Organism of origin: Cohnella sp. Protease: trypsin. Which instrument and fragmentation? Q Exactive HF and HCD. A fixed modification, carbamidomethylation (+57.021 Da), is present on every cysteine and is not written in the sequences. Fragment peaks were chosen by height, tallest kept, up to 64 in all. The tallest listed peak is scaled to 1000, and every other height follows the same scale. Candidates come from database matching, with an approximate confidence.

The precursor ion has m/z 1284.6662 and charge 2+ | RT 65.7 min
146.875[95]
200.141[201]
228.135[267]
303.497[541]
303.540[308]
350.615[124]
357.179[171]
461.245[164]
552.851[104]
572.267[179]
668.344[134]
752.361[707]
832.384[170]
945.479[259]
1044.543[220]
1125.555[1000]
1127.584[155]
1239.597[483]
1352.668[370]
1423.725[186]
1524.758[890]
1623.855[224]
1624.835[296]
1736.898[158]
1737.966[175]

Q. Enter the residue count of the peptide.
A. Number of residues: 23.

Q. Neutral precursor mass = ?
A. The calculation (m/z − 1.00728) × 2 returns 2567.318 Da.

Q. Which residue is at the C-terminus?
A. K (lysine).

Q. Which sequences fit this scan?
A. NLEQSLM(ox)LVTALNPYIGYENAAK
How sure: almost certain, 99%

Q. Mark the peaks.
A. 200.141: a2 | 228.135: b2 | 357.179: b3 | 461.245: int(SLM(ox)L) | 572.267: b5 | 668.344: y12-NH3^2+ | 752.361: y7 | 832.384: b7 | 945.479: b8 | 1044.543: b9 | 1125.555: y10 | 1127.584: b10-H2O | 1239.597: y11 | 1352.668: y12 | 1423.725: y13 | 1524.758: y14 | 1623.855: y15 | 1736.898: y16

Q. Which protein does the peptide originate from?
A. Fumarate hydratase class II (fumC, A0ABT6TTG7, Cohnella hashimotonis), residues 400 to 422.

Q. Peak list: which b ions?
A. b2, b3, b5, b7, b8 and b9.